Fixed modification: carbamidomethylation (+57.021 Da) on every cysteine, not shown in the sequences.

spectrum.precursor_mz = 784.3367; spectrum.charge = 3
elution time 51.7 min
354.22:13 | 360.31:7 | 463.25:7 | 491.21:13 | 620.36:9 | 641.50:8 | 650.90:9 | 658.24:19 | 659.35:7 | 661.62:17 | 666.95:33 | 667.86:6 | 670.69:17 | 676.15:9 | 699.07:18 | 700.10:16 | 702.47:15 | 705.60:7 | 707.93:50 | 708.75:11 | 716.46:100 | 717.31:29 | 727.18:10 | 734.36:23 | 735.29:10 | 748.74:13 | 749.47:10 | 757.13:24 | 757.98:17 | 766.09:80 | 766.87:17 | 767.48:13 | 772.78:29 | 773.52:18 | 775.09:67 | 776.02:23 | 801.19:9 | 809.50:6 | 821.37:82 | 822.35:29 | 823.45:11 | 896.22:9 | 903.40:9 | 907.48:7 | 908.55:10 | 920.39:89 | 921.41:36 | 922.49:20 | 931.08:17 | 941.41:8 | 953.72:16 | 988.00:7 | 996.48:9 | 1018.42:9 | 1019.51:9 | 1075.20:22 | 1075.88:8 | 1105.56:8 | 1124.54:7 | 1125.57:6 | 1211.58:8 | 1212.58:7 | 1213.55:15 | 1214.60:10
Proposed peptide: MANEDDNKGNENVVSNEMANR - very strong
Molecular formula: C90H147N31O39S2 | Calculated monoisotopic mass: 2349.9914 Da | Precursor mass error: -1.3 ppm | Backbone bonds with an ion: 12 of 20 | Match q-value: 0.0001 | Residues whose order the peaks leave open: M1-A2, N7-N12, A19-R21
What each peak is:
- 716.46: b13^2
- 920.39: y8
- 821.37: y7
- 766.09: b14^2
- 921.41: y8 iso1
- 666.95: b12^2
- 822.35: y7 iso1
- 734.36: y6
- 1075.20: y19^2
- 931.08: b17^2
- 953.72: y17^2
- 491.21: y4
- 735.29: y6 iso1
- 676.15: b6
- 1019.51: y9
- 1018.42: y18^2
- 903.40: y8-NH3
- 996.48: b18^2
- 896.22: y16^2
- 620.36: y5
- 360.31: y3
- 809.50: b15^2

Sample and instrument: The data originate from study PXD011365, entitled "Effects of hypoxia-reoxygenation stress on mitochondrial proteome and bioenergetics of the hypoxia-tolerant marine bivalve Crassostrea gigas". Biological source: Magallana gigas. Peptides were produced with trypsin as the protease. Precursor fragmentation: CID. Fragment tolerance: 0.5 m/z.